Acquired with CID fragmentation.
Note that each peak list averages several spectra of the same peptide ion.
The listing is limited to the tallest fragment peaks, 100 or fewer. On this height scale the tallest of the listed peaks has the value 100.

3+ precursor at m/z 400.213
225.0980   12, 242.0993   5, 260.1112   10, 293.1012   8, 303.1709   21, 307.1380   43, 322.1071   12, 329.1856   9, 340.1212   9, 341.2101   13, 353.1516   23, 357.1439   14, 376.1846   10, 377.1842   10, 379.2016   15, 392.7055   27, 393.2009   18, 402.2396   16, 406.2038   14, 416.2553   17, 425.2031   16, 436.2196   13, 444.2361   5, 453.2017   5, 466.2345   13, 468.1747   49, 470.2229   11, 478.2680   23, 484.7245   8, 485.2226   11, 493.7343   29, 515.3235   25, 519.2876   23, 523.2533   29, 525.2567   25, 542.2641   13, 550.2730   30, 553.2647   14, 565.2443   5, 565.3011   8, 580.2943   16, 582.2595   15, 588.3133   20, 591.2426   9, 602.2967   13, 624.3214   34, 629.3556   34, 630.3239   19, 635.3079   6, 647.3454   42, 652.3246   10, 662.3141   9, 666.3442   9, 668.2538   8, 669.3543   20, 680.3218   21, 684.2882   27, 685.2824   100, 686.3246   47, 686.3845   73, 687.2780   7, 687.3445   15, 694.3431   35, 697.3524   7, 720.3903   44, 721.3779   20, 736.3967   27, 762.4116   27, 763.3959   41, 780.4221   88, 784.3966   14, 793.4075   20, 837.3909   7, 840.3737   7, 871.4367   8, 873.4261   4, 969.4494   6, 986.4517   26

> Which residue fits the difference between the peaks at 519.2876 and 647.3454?
Observed 128.0578, residue mass 128.0586, matched to glutamine (Q).

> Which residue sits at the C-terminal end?
Lysine (K).

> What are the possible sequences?
VIDSHQLVC(+57.02)K, very strong

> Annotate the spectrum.
307.1380: y2
322.1071: int. DSH-H2O
340.1212: int. DSH
341.2101: int. QLV
353.1516: int. SHQ
379.2016: int. HQL
392.7055: y6^2
393.2009: y6^2 iso1
406.2038: y3
436.2196: y7^2
453.2017: int. IDSH
466.2345: int. SHQL
468.1747: int. DSHQ
478.2680: int. HQLV
484.7245: y8-H2O^2
485.2226: y8-NH3^2
493.7343: y8^2
519.2876: y4
550.2730: y9^2
630.3239: y5-NH3
647.3454: y5
652.3246: a6
662.3141: b6-H2O
680.3218: b6
784.3966: y6
793.4075: b7
871.4367: y7
969.4494: y8-NH3
986.4517: y8

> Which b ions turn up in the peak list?
b6 and b7.

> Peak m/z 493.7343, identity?
Peak at m/z 493.7343, assigned y8^2: the last 8 residues (DSHQLVCK), charge 2+.

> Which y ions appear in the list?
y2, y3, y4, y5, y6, y7, y8 and y9.